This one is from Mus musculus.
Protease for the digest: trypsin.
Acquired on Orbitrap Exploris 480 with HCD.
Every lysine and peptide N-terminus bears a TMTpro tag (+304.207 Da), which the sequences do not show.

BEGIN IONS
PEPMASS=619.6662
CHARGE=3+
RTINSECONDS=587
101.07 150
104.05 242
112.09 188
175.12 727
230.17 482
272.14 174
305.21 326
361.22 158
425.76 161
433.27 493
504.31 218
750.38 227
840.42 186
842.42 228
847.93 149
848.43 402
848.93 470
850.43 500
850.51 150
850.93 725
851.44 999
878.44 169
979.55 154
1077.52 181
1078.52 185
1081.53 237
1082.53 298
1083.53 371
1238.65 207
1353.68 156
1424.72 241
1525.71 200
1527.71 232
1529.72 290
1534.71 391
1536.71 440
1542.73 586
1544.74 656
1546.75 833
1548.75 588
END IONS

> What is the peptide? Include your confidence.
QADMQEEKNR
Assignment confidence: very high, 99%

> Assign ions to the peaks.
[(101.07, "Imm-Q"), (104.05, "Imm-M"), (112.09, "Imm-R-NH3"), (175.12, "y1+"), (272.14, "y2-NH3+"), (305.21, "whole tag"), (425.76, "y4++"), (433.27, "b1+"), (504.31, "b2+"), (750.38, "b4+"), (850.51, "y4+"), (878.44, "b5+"), (979.55, "y5+"), (1238.65, "y7+"), (1353.68, "y8+"), (1424.72, "y9+")]